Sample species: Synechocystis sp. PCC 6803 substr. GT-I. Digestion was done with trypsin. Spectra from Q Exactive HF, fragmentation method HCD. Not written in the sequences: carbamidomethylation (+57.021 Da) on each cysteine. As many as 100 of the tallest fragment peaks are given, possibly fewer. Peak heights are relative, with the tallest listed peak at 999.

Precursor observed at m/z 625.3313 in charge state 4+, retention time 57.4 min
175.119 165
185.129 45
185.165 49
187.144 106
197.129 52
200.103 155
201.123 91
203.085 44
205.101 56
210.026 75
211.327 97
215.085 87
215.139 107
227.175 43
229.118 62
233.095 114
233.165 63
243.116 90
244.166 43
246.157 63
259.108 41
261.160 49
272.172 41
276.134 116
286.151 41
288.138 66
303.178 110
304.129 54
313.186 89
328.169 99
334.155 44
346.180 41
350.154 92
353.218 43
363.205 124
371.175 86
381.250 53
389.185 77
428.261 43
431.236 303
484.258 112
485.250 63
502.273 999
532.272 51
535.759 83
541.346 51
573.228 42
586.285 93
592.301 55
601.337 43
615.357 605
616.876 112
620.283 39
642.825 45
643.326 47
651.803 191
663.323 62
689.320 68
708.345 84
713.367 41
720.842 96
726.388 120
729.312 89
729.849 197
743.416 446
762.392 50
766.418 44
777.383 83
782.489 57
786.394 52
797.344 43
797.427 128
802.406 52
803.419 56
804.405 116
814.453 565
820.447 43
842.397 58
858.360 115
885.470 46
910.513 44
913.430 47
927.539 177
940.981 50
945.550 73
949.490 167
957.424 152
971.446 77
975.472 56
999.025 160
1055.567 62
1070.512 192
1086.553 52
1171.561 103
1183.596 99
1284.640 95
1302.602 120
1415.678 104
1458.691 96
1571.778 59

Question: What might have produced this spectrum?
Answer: GVMTLVEEARENELIAQLAQQR (very strong)

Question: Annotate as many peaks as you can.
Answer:
y1	175.119
internal IA	185.129
internal TL-CO	187.144
internal TL-H2O	197.129
internal AQ	200.103
internal VE-CO	201.123
internal MT-CO	205.101
internal MT-H2O	215.085
internal TL	215.139
internal LI	227.175
internal VE	229.118
internal MT	233.095
y2-NH3	286.151
b3	288.138
y2	303.178
internal IAQ	313.186
internal MTL-H2O	328.169
internal MTL	346.180
b4-H2O	371.175
b4	389.185
y3	431.236
b5-H2O	484.258
y4-NH3	485.250
b5	502.273
b6	601.337
y5	615.357
b13-H2O^2	720.842
y6-NH3	726.388
b13^2	729.849
y6	743.416
b14-H2O^2	777.383
b14^2	786.394
y7-NH3	797.427
y7	814.453
y14^2	820.447
y8-NH3	910.513
y8	927.539
y16-NH3^2	940.981
y16^2	949.490
b18^2	999.025
y18^2	1055.567
b10	1086.553
b13	1458.691
b14	1571.778

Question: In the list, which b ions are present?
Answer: b3, b4, b5, b6, b10, b13, b14 and b18.